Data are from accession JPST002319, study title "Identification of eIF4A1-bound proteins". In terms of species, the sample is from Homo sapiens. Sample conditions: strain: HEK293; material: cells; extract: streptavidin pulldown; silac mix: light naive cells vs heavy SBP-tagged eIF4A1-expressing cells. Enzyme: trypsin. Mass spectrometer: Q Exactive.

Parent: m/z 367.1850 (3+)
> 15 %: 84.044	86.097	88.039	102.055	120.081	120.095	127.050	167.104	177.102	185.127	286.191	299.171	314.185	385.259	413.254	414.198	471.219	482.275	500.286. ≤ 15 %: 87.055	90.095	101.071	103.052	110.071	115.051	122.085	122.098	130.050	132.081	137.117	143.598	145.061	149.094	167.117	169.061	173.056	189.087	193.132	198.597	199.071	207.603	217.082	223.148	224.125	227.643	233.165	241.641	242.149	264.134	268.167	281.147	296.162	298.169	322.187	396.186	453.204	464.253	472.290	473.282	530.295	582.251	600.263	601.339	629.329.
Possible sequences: {"R[Label:13C(6)15N(4)]FVSEGDGGR[Label:13C(6)15N(4)]": "99%"}
Calculated mass: 1098.5321 Da; Mass error: +1.0 ppm; Bond coverage: 8 of 9
Peak assignments: {"imm E-H2O": 84.04, "int(GG-CO)": 87.06, "imm D": 88.04, "imm E": 102.06, "int(GG)": 115.05, "imm F": 120.08, "int(GD-CO)": 145.06, "y1-H2O": 167.12, "int(GD)": 173.06, "y1": 185.13, "int(SE-CO)": 189.09, "y4-H2O²⁺": 198.60, "int(SE-H2O)": 199.07, "y4²⁺": 207.60, "int(SE)": 217.08, "b4-H2O²⁺": 241.64, "y2": 242.15, "a2": 286.19, "y3": 299.17, "b2": 314.19, "a3": 385.26, "y4-H2O": 396.19, "b3": 413.25, "y4": 414.20, "y5-H2O": 453.20, "y5": 471.22, "a4": 472.29, "b4-H2O": 482.28, "b4": 500.29, "y6-H2O": 582.25, "y6": 600.26, "b5": 629.33}